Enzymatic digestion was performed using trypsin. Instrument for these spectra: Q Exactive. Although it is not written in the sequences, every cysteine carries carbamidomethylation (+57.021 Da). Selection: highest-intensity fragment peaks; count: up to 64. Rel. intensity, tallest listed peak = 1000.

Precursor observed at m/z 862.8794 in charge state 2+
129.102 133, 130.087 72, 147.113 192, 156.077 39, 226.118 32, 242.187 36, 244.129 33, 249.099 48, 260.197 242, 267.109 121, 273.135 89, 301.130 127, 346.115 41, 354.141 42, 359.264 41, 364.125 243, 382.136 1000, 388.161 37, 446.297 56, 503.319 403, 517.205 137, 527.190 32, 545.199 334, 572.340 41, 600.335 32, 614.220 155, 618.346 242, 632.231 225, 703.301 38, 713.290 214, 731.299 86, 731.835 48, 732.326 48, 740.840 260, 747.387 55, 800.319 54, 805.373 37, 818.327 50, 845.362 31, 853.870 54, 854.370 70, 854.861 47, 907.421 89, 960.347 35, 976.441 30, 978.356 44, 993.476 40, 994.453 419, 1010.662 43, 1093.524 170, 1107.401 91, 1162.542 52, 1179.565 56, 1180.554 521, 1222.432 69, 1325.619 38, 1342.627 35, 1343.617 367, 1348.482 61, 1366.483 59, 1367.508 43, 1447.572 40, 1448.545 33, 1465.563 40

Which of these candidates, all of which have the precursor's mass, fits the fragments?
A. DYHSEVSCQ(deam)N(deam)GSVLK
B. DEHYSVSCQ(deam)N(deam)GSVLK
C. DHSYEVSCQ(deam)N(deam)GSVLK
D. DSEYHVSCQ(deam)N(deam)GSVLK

Result: B, DEHYSVSCQ(deam)N(deam)GSVLK. Matched b and y ions: 19 for A, 23 for B, 19 for C and 19 for D.

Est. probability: 99%
Fragment assignments: y1-H2O at 129.102 | y1-NH3 at 130.087 | y1 at 147.113 | internal GSV-H2O at 226.118 | y2-H2O at 242.187 | internal GSV at 244.129 | internal EH-H2O at 249.099 | y2 at 260.197 | internal EH at 267.109 | internal HY-CO at 273.135 | internal HY at 301.130 | a3 at 354.141 | y3 at 359.264 | b3-H2O at 364.125 | b3 at 382.136 | internal HYS at 388.161 | y4 at 446.297 | y5 at 503.319 | a4 at 517.205 | b4-H2O at 527.190 | b4 at 545.199 | y6-H2O at 600.335 | b5-H2O at 614.220 | y6 at 618.346 | b5 at 632.231 | a6 at 703.301 | b6-H2O at 713.290 | b6 at 731.299 | y13-H2O++ at 731.835 | y13-NH3++ at 732.326 | y13++ at 740.840 | y7 at 747.387 | b7-H2O at 800.319 | b7 at 818.327 | precursor-H2O++ at 853.870 | precursor-NH3++ at 854.370 | y8 at 907.421 | b8-H2O at 960.347 | y9-H2O at 976.441 | b8 at 978.356 | y9 at 994.453 | y10 at 1093.524 | b9 at 1107.401 | y11-H2O at 1162.542 | y11 at 1180.554 | b10 at 1222.432 | y12 at 1343.617 | b12-H2O at 1348.482 | b12 at 1366.483 | b13 at 1465.563